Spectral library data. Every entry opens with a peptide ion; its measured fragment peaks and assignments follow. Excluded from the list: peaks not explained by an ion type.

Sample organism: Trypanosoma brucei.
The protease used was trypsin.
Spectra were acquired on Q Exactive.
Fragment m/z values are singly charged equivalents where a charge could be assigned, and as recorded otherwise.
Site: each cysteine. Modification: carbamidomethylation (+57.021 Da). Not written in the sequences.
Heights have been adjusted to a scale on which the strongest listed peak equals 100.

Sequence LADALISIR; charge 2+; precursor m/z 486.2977
157.13 (55%) "a2"
158.09 (4%) "y1-NH3"
159.08 (8%) "int. AD-CO"
173.13 (3%) "int. IS-CO"
175.12 (46%) "y1"
183.11 (5%) "int. IS-H2O"
185.13 (30%) "b2"
187.07 (9%) "int. AD"
199.18 (14%) "int. LI-CO"
201.12 (10%) "int. IS"
227.18 (3%) "int. LI"
258.11 (6%) "int. ADA"
288.20 (22%) "y2"
300.16 (30%) "b3"
343.20 (3%) "a4"
371.19 (3%) "b4"
375.24 (23%) "y3"
488.32 (52%) "y4"
601.40 (39%) "y5"
672.44 (37%) "y6"
787.47 (100%) "y7"
858.51 (56%) "y8"
How sure: almost certain, 99%

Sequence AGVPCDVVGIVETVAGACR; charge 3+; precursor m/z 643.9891
173.13 (16%) "int. TV-CO"
175.12 (13%) "y1"
201.12 (43%) "int. TV"
228.13 (8%) "b3"
335.15 (5%) "y2"
373.12 (23%) "int. PCD"
446.19 (5%) "y4-NH3"
463.21 (58%) "y4"
472.18 (8%) "int. VPCD"
534.25 (100%) "y5"
628.28 (6%) "int. PCDVVG"
633.31 (32%) "y6"
734.36 (8%) "y7"
855.41 (7%) "b9"
863.40 (19%) "y8"
962.48 (6%) "y9"
968.49 (7%) "b10"
1132.57 (6%) "y11"
How sure: almost certain, 99%